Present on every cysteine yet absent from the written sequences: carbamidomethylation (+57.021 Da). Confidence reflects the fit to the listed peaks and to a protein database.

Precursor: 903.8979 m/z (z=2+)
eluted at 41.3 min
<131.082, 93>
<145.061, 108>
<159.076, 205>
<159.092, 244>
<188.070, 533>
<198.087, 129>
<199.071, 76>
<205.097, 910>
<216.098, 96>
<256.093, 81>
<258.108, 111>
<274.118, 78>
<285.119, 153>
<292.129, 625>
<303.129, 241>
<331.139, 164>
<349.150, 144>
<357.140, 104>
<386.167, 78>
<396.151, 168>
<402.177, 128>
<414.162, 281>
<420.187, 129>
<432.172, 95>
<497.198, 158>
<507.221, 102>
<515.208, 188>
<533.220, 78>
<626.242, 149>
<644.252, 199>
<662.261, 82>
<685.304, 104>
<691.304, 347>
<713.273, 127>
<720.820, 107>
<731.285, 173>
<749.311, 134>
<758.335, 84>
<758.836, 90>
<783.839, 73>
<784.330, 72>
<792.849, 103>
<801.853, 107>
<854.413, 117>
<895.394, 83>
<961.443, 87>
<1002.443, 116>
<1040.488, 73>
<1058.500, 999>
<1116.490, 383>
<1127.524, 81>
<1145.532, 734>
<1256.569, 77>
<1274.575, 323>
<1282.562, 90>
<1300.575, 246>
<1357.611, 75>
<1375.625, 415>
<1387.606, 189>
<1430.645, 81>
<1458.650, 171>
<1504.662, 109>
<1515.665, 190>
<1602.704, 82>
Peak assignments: y1+ (205.097), y2+ (292.129), y3+ (349.150), y4+ (420.187), y5+ (507.221), y7+ (691.304), y9+ (961.443), y10+ (1058.500), y11+ (1145.532), y12+ (1274.575), y13+ (1375.625), y14+ (1504.662), b2+ (159.076), b3+ (216.098), b4+ (303.129), b5+ (432.172), b6+ (533.220), b7+ (662.261), b10+ (1002.443), b11+ (1116.490), b13+ (1300.575), b14+ (1387.606), b15+ (1458.650), b16+ (1515.665), b16++ (758.335), b17+ (1602.704), b17++ (801.853), y2-H2O+ (274.118), y3-H2O+ (331.139), y4-H2O+ (402.177), y10-H2O+ (1040.488), y11-H2O+ (1127.524), y12-H2O+ (1256.569), y13-H2O+ (1357.611), b3-H2O+ (198.087), b4-H2O+ (285.119), b5-H2O+ (414.162), b6-H2O+ (515.208), b7-H2O+ (644.252), b8-H2O+ (731.285), b13-H2O+ (1282.562), b14-H2O++ (685.304), b15-H2O++ (720.820), b17-H2O++ (792.849), a2+ (131.082), a15+ (1430.645), GS internal (145.061), NPSS internal (386.167), W immonium (159.092), b16++ iso1 (758.836)
Proposed sequence: GTGSETESPRNPSSAGSW, firm
PTMs: none; Monoisotopic mass: 1805.7816 Da; Source protein: Fibrinogen alpha chain (FGA, P02671); Residues: 278-295; Species: Homo sapiens; Measured neutral mass: 1805.781 Da; Stretches of unproven order: G1-T2, P12-S13

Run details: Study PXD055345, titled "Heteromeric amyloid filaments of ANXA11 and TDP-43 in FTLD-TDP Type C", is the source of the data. This one is from Homo sapiens. Sample details: material: prefrontal cortex, sarkosyl-insoluble filament extract; clinical group: FTLD-TDP type C; extract: sarkosyl-insoluble, chymotrypsin digest; fraction: 1. enzyme=chymotrypsin. Fragmentation by HCD; spectra measured on Q Exactive Plus.